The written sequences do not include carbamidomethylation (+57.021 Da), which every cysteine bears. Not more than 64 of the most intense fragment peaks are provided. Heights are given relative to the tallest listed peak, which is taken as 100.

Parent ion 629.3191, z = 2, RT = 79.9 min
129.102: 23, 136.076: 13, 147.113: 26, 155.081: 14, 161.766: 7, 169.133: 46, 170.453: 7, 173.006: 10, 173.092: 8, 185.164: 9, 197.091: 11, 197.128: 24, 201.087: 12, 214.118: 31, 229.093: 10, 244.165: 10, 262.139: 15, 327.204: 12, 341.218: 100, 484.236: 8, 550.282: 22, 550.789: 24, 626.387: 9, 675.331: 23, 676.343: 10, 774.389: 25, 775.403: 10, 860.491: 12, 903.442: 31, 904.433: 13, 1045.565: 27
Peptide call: TGPVEVADNIDK (confidence 0.99)
PTMs: none
Molecular formula: C53H88N14O21
Mass error: -1.0 ppm
Explained intensity: 33%
Bond coverage: 6 of 11
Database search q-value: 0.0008
Protein: PsbP C-terminal domain-containing protein (THAPSDRAFT_7906, B8C7V4)
Order taken from the database: T1-G2, P3-V4, A7-I10
Peak identities: 147.113 y_1, 262.139 y_2, 675.331 y_6, 774.389 y_7, 903.442 y_8, 550.282 y_10++, 484.236 b_5, 129.102 y_1-H2O, 550.789 y_10++ isotope

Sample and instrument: The sample: organism: Thalassiosira pseudonana; strain: CCMP1335; material: whole cells; treatment: zinc added (no cobalt); time: log phase; medium: EDTA-buffered trace metal seawater medium. Enzyme: trypsin. The data come from Q Exactive.